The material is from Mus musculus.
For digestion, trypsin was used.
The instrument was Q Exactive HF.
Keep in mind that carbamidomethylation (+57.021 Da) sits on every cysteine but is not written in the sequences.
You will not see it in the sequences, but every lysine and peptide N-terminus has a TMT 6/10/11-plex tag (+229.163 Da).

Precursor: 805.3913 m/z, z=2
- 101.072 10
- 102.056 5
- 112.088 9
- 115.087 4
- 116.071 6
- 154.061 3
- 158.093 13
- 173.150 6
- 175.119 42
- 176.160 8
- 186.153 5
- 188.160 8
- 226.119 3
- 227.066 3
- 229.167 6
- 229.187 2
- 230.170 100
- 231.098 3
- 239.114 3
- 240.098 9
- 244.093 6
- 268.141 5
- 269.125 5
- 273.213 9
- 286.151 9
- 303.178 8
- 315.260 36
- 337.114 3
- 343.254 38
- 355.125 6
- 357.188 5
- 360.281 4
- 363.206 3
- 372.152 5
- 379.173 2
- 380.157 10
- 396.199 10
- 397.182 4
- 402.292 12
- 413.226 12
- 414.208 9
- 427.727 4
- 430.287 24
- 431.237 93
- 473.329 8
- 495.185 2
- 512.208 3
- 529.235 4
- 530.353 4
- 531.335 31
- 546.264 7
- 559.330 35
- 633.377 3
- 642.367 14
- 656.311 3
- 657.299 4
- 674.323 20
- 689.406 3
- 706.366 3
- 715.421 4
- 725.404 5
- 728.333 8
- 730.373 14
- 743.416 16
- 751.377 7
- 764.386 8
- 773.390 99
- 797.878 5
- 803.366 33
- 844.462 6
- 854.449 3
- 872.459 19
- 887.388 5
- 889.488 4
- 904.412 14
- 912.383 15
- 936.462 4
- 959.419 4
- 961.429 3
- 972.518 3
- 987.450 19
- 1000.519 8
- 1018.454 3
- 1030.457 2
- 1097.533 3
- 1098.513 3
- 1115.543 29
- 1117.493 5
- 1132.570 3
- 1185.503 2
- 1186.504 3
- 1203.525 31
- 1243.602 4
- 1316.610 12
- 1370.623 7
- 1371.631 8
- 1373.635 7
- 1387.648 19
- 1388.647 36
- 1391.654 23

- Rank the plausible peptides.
  LSEM(ox)TEQDQQR 99%

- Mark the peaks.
  101.072: Imm-Q; 102.056: Imm-E; 112.088: Imm-R-NH3; 158.093: y1-NH3; 175.119: y1; 230.170: intact tag; 286.151: y2-NH3; 303.178: y2; 315.260: a1; 343.254: b1; 372.152: int. QDQ; 402.292: a2; 413.226: y3-H2O; 414.208: y3-NH3; 430.287: b2; 431.237: y3; 529.235: y4-NH3; 531.335: a3; 546.264: y4; 559.330: b3; 642.367: b4-CH4SO; 656.311: y5-H2O; 657.299: y5-NH3; 674.323: y5; 706.366: b4; 743.416: b5-CH4SO; 773.390: p-CH4SO 2+; 803.366: y6; 872.459: b6-CH4SO; 887.388: y7-NH3; 904.412: y7; 936.462: b6; 987.450: y8-CH4SO; 1000.519: b7-CH4SO; 1115.543: b8-CH4SO; 1203.525: y10-CH4SO; 1243.602: b9-CH4SO

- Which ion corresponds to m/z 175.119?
  At m/z 175.119 the ion is y1, which denotes the last residue (R), charge 1+.

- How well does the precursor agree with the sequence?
  The deviation from the calculated m/z of 805.3881 is +4.0 ppm.

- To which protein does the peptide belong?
  Creatine kinase S-type, mitochondrial (Ckmt2, Q6P8J7), residues 210 to 220.

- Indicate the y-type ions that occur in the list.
  y1, y2, y3, y4, y5, y6 and y7.